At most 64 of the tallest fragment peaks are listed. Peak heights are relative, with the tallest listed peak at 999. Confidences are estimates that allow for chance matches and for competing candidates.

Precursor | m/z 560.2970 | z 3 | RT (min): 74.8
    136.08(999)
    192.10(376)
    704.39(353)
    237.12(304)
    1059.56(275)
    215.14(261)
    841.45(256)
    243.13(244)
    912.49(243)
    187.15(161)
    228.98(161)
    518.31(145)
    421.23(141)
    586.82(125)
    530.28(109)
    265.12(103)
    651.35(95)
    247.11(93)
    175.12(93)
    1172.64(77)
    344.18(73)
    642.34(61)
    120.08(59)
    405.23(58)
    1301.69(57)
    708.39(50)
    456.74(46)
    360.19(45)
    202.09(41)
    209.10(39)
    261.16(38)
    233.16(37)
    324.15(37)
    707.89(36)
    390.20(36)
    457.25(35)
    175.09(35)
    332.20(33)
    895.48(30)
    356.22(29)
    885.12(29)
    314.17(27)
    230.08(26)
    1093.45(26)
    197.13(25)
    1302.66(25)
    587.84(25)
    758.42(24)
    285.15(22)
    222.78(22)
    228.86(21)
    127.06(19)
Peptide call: YTLEIFAHWLMVR, 0.99
Elemental formula: C81H119N19O18S | Calculated mass: 1677.8701 Da | Precursor mass error: -0.6 ppm | Matched intensity: 83% | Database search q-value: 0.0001 | Observed mass: 1677.869 Da | Residues the ladder does not order: M11-V12
Peaks accounted for:
    136.08(999) <immonium Y>
    192.10(376) <?>
    704.39(353) <y5>
    237.12(304) <a2>
    1059.56(275) <y8>
    215.14(261) <int TL>
    841.45(256) <y6>
    243.13(244) <int LE>
    912.49(243) <y7>
    187.15(161) <int TL-CO>
    228.98(161) <?>
    518.31(145) <y4>
    421.23(141) <y6^2>
    586.82(125) <y9^2>
    530.28(109) <y8^2>
    265.12(103) <b2>
    651.35(95) <y10^2>
    247.11(93) <b2-H2O>
    175.12(93) <y1>
    1172.64(77) <y9>
    344.18(73) <y5-NH3^2>
    642.34(61) <y10-H2O^2>
    120.08(59) <immonium F>
    405.23(58) <y3>
    1301.69(57) <y10>
    708.39(50) <y11^2 iso1>
    456.74(46) <y7^2>
    360.19(45) <b3-H2O>
    202.09(41) <?>
    209.10(39) <int AH>
    261.16(38) <int IF>
    233.16(37) <int IF-CO>
    324.15(37) <?>
    707.89(36) <y11^2>
    390.20(36) <int EIF>
    457.25(35) <?>
    175.09(35) <?>
    332.20(33) <int IFA>
    895.48(30) <?>
    356.22(29) <int LEI>
    885.12(29) <?>
    314.17(27) <?>
    230.08(26) <?>
    1093.45(26) <?>
    197.13(25) <int TL-H2O>
    1302.66(25) <?>
    587.84(25) <?>
    758.42(24) <y12^2>
    285.15(22) <?>
    222.78(22) <?>
    228.86(21) <?>
    127.06(19) <?>

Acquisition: Proteins were cut into peptides with trypsin. MS/MS on Orbitrap Exploris 480, fragmentation by HCD.